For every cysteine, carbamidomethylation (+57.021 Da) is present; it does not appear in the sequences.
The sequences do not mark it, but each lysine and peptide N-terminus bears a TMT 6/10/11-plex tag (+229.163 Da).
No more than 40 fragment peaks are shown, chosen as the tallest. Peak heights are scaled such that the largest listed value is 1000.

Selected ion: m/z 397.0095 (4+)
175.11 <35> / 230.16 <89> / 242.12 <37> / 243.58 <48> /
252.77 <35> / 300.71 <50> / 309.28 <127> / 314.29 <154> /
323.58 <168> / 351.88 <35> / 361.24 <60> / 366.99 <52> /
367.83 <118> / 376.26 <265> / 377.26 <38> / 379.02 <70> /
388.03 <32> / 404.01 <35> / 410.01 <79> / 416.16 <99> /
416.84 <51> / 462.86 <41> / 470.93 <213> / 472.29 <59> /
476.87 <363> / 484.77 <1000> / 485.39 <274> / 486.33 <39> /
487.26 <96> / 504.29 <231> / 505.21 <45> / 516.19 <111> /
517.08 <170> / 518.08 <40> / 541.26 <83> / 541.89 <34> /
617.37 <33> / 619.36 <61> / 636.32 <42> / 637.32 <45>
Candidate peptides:
  FKPHLQK (99%)
Monoisotopic mass: 1584.0120 Da | Error: -2.0 ppm | Share of listed intensity explained: 49% | Bonds covered: 5 of 6 | Protein match: Tumor necrosis factor alpha-induced protein 8 (Tnfaip8, D4A9G3) | Protein's organism: Rattus norvegicus | Order taken from the database: F1-K2
Fragment annotation: 309.28 (y3++) | 323.58 (b4+++) | 367.83 (b2++) | 376.26 (y1) | 416.16 (b3++) | 484.77 (b4++) | 487.26 (y2-NH3) | 504.29 (y2) | 505.21 (y2 M+1) | 541.26 (b5++) | 617.37 (y3)

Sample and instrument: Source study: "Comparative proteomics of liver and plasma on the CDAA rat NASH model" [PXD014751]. Sample from Rattus norvegicus. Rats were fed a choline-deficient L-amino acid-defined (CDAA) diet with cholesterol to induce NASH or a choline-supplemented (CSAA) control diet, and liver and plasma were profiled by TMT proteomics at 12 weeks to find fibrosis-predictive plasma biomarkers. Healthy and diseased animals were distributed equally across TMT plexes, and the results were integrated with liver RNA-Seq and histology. Conditions of this sample: strain: Han Wistar (RjHan:WI); time: 12 weeks on diet; diet: CDAA and CSAA animals mixed in one TMT plex. Proteolysis was carried out with trypsin. Spectra from Orbitrap Fusion Lumos, fragmentation method CID. MS2 resolution: low (0.5 m/z tolerance).